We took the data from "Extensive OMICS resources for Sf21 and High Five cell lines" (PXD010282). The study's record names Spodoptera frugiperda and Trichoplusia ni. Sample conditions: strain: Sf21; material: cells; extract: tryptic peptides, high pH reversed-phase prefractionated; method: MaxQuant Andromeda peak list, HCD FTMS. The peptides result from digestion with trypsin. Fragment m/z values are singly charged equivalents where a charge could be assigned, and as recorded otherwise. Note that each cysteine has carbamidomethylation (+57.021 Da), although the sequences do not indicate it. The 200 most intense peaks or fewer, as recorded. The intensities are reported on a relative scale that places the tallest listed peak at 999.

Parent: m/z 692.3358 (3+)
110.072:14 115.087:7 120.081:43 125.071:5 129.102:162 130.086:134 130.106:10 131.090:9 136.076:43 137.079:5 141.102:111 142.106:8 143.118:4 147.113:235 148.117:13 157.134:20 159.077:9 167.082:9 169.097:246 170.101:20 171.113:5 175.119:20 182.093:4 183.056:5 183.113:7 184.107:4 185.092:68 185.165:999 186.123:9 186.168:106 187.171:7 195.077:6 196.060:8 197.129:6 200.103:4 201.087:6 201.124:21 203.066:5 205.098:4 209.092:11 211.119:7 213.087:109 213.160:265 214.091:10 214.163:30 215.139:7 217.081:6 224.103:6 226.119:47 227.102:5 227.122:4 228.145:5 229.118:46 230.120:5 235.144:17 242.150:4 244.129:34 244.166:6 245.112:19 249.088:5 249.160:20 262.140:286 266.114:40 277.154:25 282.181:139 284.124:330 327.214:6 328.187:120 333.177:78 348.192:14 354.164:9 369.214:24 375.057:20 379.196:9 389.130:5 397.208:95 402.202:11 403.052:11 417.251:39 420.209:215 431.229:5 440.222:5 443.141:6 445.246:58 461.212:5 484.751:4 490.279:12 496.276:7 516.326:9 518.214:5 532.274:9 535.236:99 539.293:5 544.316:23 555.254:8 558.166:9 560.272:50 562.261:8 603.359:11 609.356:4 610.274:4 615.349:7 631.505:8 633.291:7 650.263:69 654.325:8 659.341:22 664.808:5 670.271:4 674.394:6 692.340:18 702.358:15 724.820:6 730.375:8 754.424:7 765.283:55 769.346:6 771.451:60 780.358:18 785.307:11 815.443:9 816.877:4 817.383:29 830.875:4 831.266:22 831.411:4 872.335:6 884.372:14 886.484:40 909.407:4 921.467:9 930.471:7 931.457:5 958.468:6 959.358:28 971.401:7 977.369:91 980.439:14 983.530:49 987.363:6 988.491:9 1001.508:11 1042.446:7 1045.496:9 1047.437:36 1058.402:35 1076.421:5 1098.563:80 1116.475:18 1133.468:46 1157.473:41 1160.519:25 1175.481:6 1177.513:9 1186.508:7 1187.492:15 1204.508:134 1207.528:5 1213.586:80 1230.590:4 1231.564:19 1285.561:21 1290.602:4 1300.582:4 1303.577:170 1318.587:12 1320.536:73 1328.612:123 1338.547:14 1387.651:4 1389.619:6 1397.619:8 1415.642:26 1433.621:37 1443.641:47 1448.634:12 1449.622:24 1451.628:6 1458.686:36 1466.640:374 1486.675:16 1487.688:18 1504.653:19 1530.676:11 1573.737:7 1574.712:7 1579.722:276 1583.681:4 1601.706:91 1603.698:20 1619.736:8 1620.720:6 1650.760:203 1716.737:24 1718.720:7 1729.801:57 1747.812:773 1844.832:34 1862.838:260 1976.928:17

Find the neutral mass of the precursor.
That works out to 2073.986 Da: (m/z − 1.00728) × 3.

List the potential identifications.
VIDPALYVARPDDDDSADK (99%)

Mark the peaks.
y1-H2O+ at 129.102, y1-NH3+ at 130.086, y1-H2O+ M+1 at 130.106, y1-NH3+ M+1 at 131.090, Imm-Y at 136.076, Imm-Y M+1 at 137.079, internal-PA-CO at 141.102, internal-PA-CO M+1 at 142.106, internal-VA-CO at 143.118, y1+ at 147.113, y1+ M+1 at 148.117, internal-SA at 159.077, internal-PA at 169.097, internal-PA M+1 at 170.101, internal-VA at 171.113, internal-DP-CO at 185.092, a2+ at 185.165, a2+ M+1 at 186.168, a2+ M+2 at 187.171, internal-ID-CO at 201.124, internal-DS at 203.066, internal-DP at 213.087, b2+ at 213.160, internal-DP M+1 at 214.091, b2+ M+1 at 214.163, internal-AR at 228.145, internal-ID at 229.118, internal-ID M+1 at 230.120, y2-H2O+ at 244.129, y2-NH3+ at 245.112, internal-LY-CO at 249.160, y2+ at 262.140, internal-LY at 277.154, internal-PAL at 282.181, internal-DPA at 284.124, internal-VAR at 327.214, b3+ at 328.187, y3+ at 333.177, internal-ALY at 348.192, internal-DDSA at 389.130, internal-IDPA at 397.208, y4-H2O+ at 402.202, y4+ at 420.209, internal-ARPD at 440.222, internal-PDDD at 443.141, internal-PALY at 445.246, internal-YVAR at 490.279, b5+ at 496.276, y5-NH3+ at 518.214, y5+ at 535.236, internal-PALYV at 544.316, internal-PDDDD at 558.166, b6+ at 609.356, internal-PALYVA at 615.349, y6+ at 650.263, precursor+++ at 692.340, y13-H2O++ at 724.820, y7+ at 765.283, y15-H2O++ at 816.877, y9-H2O+ at 959.358, y9+ at 977.369, y10+ at 1133.468, y11-NH3+ at 1187.492, y11+ at 1204.508, y12-H2O+ at 1285.561, y12+ at 1303.577, y13-H2O+ at 1448.634, y13-NH3+ at 1449.622, y13+ at 1466.640, y14+ at 1579.722, y15+ at 1650.760, y16-H2O+ at 1729.801, y16+ at 1747.812, y17-H2O+ at 1844.832, y17+ at 1862.838

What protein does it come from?
RNA helicase (LOC118281599, A0A2H1W8U6, Spodoptera frugiperda), residues 424 to 442.

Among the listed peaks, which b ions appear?
b2, b3, b5 and b6.

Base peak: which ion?
Identity of m/z 185.165: a2+ - the first 2 residues (VI), charge 1+, minus CO.

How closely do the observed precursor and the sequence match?
The error is 0.0 ppm relative to the theoretical m/z of 692.3358.